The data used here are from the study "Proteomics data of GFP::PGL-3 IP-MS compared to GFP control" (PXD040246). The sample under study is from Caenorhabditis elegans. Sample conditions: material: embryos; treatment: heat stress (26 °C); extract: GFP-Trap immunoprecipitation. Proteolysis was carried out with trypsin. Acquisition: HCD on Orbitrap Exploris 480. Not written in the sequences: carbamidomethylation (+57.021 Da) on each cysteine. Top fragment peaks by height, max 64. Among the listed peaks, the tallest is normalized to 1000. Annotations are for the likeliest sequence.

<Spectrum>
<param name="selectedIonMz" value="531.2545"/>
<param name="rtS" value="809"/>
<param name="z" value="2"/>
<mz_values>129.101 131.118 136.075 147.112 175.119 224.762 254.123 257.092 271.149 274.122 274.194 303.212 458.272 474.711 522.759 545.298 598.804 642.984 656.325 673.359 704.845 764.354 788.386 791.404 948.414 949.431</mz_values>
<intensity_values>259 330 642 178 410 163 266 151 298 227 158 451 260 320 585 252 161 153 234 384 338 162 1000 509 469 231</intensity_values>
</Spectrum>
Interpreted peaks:
175.119  y1
274.122  b2
458.272  y4
474.711  y8++
545.298  y5
656.325  y6-NH3
673.359  y6
788.386  y7
948.414  y8
Proposed sequence: ICDQSPSVR
Estimated confidence: very strong
Share of listed intensity explained: 41% | Cleavages seen: 6 of 8 | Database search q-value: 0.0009 | Protein match: Uncharacterized protein R10E12.2 (R10E12.2, P34553) | Position in protein: 108-116 | Taxon: Caenorhabditis elegans | Precursor neutral mass: 1060.494 Da | Order taken from the database: P6-V8